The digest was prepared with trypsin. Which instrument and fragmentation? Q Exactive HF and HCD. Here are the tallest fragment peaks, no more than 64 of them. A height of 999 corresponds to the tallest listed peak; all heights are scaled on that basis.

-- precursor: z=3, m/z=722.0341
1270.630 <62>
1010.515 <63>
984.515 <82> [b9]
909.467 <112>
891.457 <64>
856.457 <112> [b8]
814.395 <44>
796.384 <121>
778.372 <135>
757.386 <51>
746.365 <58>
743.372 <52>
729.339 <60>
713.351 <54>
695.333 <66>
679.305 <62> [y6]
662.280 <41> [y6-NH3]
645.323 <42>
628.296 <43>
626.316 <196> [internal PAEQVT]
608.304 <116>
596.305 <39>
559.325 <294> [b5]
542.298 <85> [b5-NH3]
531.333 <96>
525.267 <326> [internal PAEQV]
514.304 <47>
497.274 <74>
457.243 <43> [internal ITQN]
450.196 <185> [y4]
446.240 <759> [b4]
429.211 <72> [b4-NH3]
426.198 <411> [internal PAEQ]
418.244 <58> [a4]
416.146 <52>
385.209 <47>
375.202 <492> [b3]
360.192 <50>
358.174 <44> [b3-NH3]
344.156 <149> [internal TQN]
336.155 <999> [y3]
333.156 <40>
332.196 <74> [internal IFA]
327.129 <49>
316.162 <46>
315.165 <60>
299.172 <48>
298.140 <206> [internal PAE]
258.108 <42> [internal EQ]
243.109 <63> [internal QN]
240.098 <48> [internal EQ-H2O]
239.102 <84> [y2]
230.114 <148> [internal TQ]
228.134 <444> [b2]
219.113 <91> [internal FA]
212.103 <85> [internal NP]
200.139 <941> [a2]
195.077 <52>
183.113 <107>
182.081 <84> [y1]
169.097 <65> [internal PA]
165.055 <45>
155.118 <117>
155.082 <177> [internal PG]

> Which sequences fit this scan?
NIFAIPAEQVTSTITQNPGY
Posterior probability: 0.99
Alternative assignments: nothing close